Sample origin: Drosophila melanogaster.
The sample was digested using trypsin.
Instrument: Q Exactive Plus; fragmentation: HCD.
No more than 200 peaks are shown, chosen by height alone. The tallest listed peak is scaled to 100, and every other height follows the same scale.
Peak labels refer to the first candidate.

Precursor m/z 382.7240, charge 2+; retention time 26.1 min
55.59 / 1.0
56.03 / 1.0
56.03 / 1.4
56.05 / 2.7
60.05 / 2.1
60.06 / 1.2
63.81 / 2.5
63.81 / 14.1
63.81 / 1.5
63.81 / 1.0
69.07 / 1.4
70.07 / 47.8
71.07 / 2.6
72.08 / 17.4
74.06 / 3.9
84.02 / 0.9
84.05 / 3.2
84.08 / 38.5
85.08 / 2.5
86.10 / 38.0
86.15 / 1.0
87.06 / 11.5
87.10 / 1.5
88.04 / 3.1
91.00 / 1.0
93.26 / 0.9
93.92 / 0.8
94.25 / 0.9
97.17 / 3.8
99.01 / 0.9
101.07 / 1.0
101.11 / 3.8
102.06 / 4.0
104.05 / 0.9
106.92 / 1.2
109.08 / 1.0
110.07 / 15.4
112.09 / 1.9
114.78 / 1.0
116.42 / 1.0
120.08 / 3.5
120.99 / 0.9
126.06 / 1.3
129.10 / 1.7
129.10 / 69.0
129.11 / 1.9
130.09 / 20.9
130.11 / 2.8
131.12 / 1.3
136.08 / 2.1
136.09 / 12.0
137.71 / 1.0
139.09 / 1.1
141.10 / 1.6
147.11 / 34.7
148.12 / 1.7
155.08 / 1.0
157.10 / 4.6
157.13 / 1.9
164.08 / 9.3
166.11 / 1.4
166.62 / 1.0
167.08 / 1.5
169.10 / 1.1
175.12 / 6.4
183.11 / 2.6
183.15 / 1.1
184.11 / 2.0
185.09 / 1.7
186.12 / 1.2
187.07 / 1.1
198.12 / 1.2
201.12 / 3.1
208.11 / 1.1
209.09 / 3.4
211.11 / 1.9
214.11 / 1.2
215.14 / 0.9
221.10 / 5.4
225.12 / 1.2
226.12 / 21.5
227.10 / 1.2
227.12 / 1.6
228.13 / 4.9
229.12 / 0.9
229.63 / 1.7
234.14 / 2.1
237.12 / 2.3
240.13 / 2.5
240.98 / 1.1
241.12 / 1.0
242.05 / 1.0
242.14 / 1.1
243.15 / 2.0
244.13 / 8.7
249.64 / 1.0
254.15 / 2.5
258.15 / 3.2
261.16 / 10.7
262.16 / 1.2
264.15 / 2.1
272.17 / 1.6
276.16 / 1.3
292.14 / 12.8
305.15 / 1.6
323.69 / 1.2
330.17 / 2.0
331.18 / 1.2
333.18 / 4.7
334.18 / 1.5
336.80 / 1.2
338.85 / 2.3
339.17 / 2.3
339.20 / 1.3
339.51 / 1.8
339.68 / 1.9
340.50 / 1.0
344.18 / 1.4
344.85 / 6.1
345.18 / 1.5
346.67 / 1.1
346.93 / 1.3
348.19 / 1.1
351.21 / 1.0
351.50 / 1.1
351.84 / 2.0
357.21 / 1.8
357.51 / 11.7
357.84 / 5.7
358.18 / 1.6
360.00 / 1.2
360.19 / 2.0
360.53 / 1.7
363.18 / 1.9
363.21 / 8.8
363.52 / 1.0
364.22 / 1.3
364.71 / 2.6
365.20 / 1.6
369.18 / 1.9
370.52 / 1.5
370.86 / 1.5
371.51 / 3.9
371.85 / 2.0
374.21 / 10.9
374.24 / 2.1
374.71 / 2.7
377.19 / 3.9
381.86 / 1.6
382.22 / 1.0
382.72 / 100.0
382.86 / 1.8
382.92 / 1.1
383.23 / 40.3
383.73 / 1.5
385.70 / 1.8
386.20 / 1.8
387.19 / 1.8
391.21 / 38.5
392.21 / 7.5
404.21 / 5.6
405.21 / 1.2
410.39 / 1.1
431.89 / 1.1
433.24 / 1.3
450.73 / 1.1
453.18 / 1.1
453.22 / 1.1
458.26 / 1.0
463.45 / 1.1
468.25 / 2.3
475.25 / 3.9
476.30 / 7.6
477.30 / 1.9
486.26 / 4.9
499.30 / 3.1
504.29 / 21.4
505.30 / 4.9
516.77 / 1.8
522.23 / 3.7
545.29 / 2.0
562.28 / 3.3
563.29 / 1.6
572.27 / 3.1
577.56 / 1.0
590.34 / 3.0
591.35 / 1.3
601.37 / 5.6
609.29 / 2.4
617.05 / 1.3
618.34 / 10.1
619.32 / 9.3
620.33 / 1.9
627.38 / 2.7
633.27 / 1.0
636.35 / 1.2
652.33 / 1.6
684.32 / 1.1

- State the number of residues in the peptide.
  7 residues long.

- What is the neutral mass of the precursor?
  Multiplying (m/z − 1.00728) by 2 gives a neutral mass of 763.433 Da.

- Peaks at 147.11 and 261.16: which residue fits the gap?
  Gap: 114.05 | Match: asparagine (N) | Residue mass: 114.04

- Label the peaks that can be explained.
  147.11 is y1 +K, 261.16 is y2 +N, 374.24 is y3 +I, 601.37 is y6 +GAV, 164.08 is b1 +(+26)-H, 221.10 is b2 +G, 292.14 is b3 +A, 391.21 is b4 +V, 504.29 is b5 +I, 618.34 is b6 +N, 129.10 is y1-H2O, 130.09 is y1-NH3, 243.15 is y2-H2O, 244.13 is y2-NH3, 357.21 is y3-NH3, 136.09 is a1, 264.15 is a3, 363.21 is a4, 476.30 is a5, 590.34 is a6, 374.21 is precursor-NH3++, 382.72 is precursor++, 228.13 is int GAV, 72.08 is imm(V), 84.08 is imm(K-NH3), 86.10 is imm(L/I), 87.06 is imm(N), 101.11 is imm(K), 110.07 is imm(H), 85.08 is imm(K-NH3) iso1, 87.10 is imm(L/I) iso1, 130.11 is y1-H2O iso1, 148.12 is y1 iso1, 262.16 is y2 iso1, 364.22 is a4 iso1, 374.71 is precursor-NH3++ iso1, 383.23 is precursor++ iso1, 383.73 is precursor++ iso2, 392.21 is b4 iso1, 477.30 is a5 iso1, 505.30 is b5 iso1, 591.35 is a6 iso1

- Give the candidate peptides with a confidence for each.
  (+26)-HGAVINK
Est. probability: 0.90

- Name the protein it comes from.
  Drosophila dodeca-satellite protein 1 (Dp1, Q9U982), residues 1092 to 1098.

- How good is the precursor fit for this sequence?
  Theoretical m/z = 382.7243, thus error = -0.8 ppm.

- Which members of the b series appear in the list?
  b1, b2, b3, b4, b5 and b6.